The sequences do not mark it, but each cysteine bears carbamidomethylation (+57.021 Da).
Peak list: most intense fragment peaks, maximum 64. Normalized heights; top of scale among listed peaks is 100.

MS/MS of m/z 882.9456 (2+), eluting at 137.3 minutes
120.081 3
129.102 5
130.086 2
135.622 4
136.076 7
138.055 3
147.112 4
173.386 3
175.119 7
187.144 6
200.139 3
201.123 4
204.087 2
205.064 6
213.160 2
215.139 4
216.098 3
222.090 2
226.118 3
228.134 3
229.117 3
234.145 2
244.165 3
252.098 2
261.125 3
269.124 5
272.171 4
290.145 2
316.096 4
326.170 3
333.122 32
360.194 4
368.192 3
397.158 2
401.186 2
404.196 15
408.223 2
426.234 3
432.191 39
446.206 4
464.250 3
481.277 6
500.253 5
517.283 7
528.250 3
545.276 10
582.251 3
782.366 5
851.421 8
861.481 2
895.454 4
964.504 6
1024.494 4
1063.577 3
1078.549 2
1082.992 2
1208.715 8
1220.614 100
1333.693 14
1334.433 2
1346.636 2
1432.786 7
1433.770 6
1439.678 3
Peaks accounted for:
Imm-Y 136.076
y_1 175.119
int. IT-CO 187.144
int. QV-CO 200.139
int. TV 201.123
b_2 205.064
int. VI 213.160
int. IT 215.139
int. QV 228.134
int. VE 229.117
b_3-CH4SO 269.124
y_2 290.145
b_3-NH3 316.096
int. PVE 326.170
b_3 333.122
b_4-CH4SO 368.192
a_4 404.196
b_4 432.191
b_5-CH4SO 481.277
a_5 517.283
b_5-NH3 528.250
b_5 545.276
y_4 582.251
y_6 782.366
y_7 895.454
y_8 1024.494
y_10 1220.614
y_11 1333.693
Candidate: M[Oxidation]GQVIPVEITVYEDR (confidence 99%)
Chemical formula: C77H125N19O26S | Theoretical neutral mass: 1763.8764 Da | Precursor mass error: +0.1 ppm | Explained intensity: 71%

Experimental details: The digestion used trypsin. The mass spectrometer used was Orbitrap Fusion, with HCD as the fragmentation method.